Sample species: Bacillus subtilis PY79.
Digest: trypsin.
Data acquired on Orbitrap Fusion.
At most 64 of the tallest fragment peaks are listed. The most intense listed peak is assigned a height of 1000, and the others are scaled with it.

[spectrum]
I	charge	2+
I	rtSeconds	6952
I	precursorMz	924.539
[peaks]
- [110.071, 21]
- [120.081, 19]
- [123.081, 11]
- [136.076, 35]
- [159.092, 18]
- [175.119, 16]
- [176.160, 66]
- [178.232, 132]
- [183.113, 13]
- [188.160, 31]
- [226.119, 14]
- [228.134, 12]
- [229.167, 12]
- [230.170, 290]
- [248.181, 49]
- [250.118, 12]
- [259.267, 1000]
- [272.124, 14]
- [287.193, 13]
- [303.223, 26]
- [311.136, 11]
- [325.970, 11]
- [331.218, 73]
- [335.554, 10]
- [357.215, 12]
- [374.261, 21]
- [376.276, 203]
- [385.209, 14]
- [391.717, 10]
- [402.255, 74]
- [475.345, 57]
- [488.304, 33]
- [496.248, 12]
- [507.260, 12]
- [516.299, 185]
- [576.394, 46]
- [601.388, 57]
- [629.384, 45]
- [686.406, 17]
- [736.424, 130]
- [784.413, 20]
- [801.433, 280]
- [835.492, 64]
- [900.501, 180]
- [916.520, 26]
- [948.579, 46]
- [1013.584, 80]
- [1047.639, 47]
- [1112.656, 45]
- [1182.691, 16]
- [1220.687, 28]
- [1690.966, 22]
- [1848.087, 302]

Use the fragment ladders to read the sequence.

Taking the precursor at m/z 924.539 with its charge of 2+, we get a neutral mass of 1847.063 Da.

The y ladder begins at 19.018 (water plus a proton) and is read from the C-terminus:
y1 376.276: +357.258 = K(+229.16)
y2 475.345: +99.069 = V
y3 576.394: +101.049 = T
y4 736.424: +160.030 = C(+57.02)
y5 835.492: +99.068 = V
y6 948.579: +113.087 = L/I
y7 1047.639: +99.060 = V
What remains between the final y ion and the whole peptide (MH+)? 800.43 = a gap that this step does not resolve

b series, read from the N-terminus, starting from a proton (1.007):
b1 331.218: +330.211 = T with the terminal +229.16
b2 402.255: +71.037 = A
b3 516.299: +114.044 = N
b4 629.384: +113.085 = L/I
b5 686.406: +57.022 = G
b6 801.433: +115.027 = D
b7 900.501: +99.068 = V
b8 1013.584: +113.083 = L/I
b9 1112.656: +99.072 = V

It matches [TMT6plex]-TANIGDVIVC[Carbamidomethyl]TVK[TMT6plex], which is 1847.059 Da by calculation. Telling L from I takes more than these masses.

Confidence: 99%
Peaks accounted for: int NI at 228.134 | cleaved tag at 230.170 | int GDV at 272.124 | a1 at 303.223 | b1 at 331.218 | a2 at 374.261 | y1 at 376.276 | int IGDV at 385.209 | b2 at 402.255 | y2 at 475.345 | a3 at 488.304 | b3 at 516.299 | y3 at 576.394 | a4 at 601.388 | b4 at 629.384 | b5 at 686.406 | y4 at 736.424 | b6-NH3 at 784.413 | b6 at 801.433 | y5 at 835.492 | b7 at 900.501 | y6 at 948.579 | b8 at 1013.584 | y7 at 1047.639 | b9 at 1112.656